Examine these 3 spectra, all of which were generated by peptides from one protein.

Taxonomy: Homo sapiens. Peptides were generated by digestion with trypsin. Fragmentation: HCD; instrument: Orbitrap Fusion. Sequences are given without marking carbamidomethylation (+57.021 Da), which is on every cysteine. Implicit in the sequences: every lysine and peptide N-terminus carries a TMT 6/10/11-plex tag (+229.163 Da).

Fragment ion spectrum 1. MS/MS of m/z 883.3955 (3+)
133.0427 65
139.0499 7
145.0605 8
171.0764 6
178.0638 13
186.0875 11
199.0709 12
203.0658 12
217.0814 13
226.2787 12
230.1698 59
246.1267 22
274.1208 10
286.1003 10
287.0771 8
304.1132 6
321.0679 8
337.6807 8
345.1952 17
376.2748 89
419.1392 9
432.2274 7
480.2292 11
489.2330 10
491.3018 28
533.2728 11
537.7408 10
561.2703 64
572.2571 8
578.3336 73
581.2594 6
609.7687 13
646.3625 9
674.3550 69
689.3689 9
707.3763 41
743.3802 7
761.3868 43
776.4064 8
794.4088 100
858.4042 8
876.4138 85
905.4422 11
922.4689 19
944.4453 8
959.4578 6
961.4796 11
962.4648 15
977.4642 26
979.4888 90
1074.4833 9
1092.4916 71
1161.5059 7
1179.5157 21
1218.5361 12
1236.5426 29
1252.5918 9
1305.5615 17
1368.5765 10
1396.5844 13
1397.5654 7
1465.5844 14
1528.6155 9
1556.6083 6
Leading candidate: DSELSDTDSGCCLGQSESDK
Posterior probability: 0.99
Fragment ions: y1+ (376.2748), y2+ (491.3018), y3+ (578.3336), y4+ (707.3763), y5+ (794.4088), y6+ (922.4689), y7+ (979.4888), y9+ (1252.5918), b1+ (345.1952), b2+ (432.2274), b3+ (561.2703), b4+ (674.3550), b5+ (761.3868), b6+ (876.4138), b7+ (977.4642), b8+ (1092.4916), b9+ (1179.5157), b10+ (1236.5426), b11+ (1396.5844), b12+ (1556.6083), y4-H2O+ (689.3689), y6-NH3+ (905.4422), y7-H2O+ (961.4796), y7-NH3+ (962.4648), b5-H2O+ (743.3802), b6-H2O+ (858.4042), b7-H2O+ (959.4578), b8-H2O+ (1074.4833), b9-H2O+ (1161.5059), b10-H2O+ (1218.5361), a3+ (533.2728), a4+ (646.3625), a11+ (1368.5765), a12+ (1528.6155), internal-SG (145.0605), internal-GQ (186.0875), internal-SE-H2O (199.0709), internal-SD (203.0658), internal-SE (217.0814), internal-CL-CO (246.1267), internal-CL (274.1208), internal-SDT-H2O (286.1003), internal-SDT (304.1132), internal-CC (321.0679), internal-SDTD (419.1392), imm. C(cam) (133.0427), tag ion (230.1698)

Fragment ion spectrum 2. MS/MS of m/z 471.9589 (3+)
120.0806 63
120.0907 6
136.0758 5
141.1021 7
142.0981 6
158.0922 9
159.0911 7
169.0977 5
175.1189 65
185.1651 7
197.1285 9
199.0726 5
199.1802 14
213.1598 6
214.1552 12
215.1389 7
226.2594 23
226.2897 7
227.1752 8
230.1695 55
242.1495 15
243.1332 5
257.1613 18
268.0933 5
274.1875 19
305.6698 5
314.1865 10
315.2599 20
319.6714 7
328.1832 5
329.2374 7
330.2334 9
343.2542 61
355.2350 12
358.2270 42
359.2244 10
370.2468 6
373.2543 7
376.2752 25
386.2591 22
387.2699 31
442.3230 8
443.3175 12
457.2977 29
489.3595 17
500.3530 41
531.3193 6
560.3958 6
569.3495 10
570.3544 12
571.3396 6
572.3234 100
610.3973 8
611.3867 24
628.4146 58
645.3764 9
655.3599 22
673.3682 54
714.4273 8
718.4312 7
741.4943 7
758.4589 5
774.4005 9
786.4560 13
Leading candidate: LNDTIQLLVR
Posterior probability: 0.99
Fragment ions: y1+ (175.1189), y2+ (274.1875), y3+ (387.2699), y4+ (500.3530), y5+ (628.4146), y6+ (741.4943), b1+ (343.2542), b2+ (457.2977), b3+ (572.3234), b4+ (673.3682), b5+ (786.4560), y1-NH3+ (158.0922), y2-NH3+ (257.1613), y3-NH3+ (370.2468), y5-NH3+ (611.3867), b4-H2O+ (655.3599), a1+ (315.2599), a4+ (645.3764), a5+ (758.4589), internal-LV-CO (185.1651), internal-TI-H2O (197.1285), internal-LL-CO (199.1802), internal-LV (213.1598), internal-IQ-CO (214.1552), internal-TI (215.1389), internal-LL (227.1752), internal-IQ (242.1495), internal-IQL (355.2350), tag ion (230.1695)

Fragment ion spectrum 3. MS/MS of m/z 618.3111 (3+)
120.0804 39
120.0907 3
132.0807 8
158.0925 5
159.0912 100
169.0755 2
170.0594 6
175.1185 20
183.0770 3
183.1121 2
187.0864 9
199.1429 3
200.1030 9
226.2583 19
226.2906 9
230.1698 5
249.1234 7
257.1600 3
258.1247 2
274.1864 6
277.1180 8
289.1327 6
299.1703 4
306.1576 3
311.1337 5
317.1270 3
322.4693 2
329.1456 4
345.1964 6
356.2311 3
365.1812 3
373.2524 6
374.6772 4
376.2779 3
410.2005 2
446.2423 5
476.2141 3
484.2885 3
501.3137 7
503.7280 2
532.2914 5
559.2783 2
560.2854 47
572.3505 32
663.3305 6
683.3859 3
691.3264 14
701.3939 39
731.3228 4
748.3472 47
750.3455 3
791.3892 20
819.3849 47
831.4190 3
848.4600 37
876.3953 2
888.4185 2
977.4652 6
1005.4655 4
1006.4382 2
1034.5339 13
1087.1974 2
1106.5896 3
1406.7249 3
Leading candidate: DTNMGAWFEAQVVR
Posterior probability: 0.99
Fragment ions: y1+ (175.1185), y2+ (274.1864), y3+ (373.2524), y4+ (501.3137), y5+ (572.3505), y6+ (701.3939), y7+ (848.4600), y8+ (1034.5339), b1+ (345.1964), b2+ (446.2423), b3+ (560.2854), b4+ (691.3264), b5+ (748.3472), b6+ (819.3849), b7+ (1005.4655), y1-NH3+ (158.0925), y2-NH3+ (257.1600), y3-NH3+ (356.2311), y4-NH3+ (484.2885), y6-H2O+ (683.3859), b5-NH3+ (731.3228), a3+ (532.2914), a4+ (663.3305), a6+ (791.3892), a7+ (977.4652), internal-VV (199.1429), internal-AQ (200.1030), internal-FE-CO (249.1234), internal-AW (258.1247), internal-FE (277.1180), internal-AQV (299.1703), internal-EAQ-H2O (311.1337), internal-EAQ (329.1456), internal-FEAQ (476.2141), imm. F (120.0804), imm. W (159.0912), tag ion (230.1698)

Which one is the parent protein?
E3 ubiquitin-protein ligase UHRF1 (UHRF1, Q96T88).

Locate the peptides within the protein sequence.
LNDTIQLLVR (65-74), DSELSDTDSGCCLGQSESDK (87-106), DTNMGAWFEAQVVR (145-158).

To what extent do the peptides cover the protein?
A total of 44 of 793 residues (6%).